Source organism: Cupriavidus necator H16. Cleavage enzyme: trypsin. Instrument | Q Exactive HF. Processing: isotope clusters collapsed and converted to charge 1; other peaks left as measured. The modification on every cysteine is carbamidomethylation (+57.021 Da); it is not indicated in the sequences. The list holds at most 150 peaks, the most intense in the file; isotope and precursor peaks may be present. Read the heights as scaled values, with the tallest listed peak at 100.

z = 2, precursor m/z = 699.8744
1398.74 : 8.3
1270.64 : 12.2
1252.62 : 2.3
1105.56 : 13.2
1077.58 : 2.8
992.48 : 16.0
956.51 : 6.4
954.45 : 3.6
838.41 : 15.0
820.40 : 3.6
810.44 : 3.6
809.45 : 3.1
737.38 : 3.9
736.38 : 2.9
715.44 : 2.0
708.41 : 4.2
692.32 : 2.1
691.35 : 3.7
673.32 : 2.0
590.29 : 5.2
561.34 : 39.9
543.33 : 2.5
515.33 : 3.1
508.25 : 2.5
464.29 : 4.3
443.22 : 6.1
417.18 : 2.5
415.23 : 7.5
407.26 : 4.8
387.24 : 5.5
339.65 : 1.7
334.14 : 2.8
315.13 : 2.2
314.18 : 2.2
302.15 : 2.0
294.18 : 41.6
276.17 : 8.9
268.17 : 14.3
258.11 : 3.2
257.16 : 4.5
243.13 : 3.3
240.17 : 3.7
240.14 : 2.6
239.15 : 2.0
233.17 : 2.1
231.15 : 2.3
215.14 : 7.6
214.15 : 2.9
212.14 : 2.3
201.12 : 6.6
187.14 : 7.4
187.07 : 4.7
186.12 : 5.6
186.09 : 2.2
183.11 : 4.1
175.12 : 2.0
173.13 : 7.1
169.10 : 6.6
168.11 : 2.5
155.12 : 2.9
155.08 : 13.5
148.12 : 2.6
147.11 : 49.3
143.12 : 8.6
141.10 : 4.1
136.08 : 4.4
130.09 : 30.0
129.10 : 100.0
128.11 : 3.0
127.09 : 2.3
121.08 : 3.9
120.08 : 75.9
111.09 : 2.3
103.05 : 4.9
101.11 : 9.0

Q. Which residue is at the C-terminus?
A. K (lysine).

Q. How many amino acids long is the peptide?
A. 13 amino acid residues.

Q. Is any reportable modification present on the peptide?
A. No, nothing to report.

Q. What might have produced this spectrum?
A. KGAGEFTFPGLFK
Assignment confidence: very high, 99%

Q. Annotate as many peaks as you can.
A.
a1: 101.11
immonium F: 120.08
immonium F isotope: 121.08
internal PG-CO: 127.09
y1-H2O: 129.10
y1-NH3: 130.09
y1: 147.11
y1 isotope: 148.12
internal PG: 155.08
b2-H2O: 168.11
b2-NH3: 169.10
internal GAG: 186.09
b2: 186.12
internal GE: 187.07
b3-H2O: 239.15
b3-NH3: 240.14
b3: 257.16
internal AGE: 258.11
internal PGL: 268.17
y2-H2O: 276.17
y2: 294.18
internal FPG: 302.15
b4: 314.18
internal GAGE: 315.13
internal GEF: 334.14
y3: 407.26
internal FPGL: 415.23
b5: 443.22
y4: 464.29
y5: 561.34
b6: 590.29
b7-H2O: 673.32
b7: 691.35
y6: 708.41
y7: 809.45
b8-H2O: 820.40
b8: 838.41
y8: 956.51
b10: 992.48
a11: 1077.58
b11: 1105.56
b12: 1252.62
y12: 1270.64
parent: 1398.74

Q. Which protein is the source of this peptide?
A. DNA-binding protein (PHG287, Q7WX55), residues 88 to 100.

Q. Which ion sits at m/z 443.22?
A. Ion b5 is the peak at m/z 443.22: the first 5 residues (KGAGE), charge 1+.

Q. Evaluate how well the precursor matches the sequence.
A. Error in ppm: -0.1 (calculated m/z 699.8744).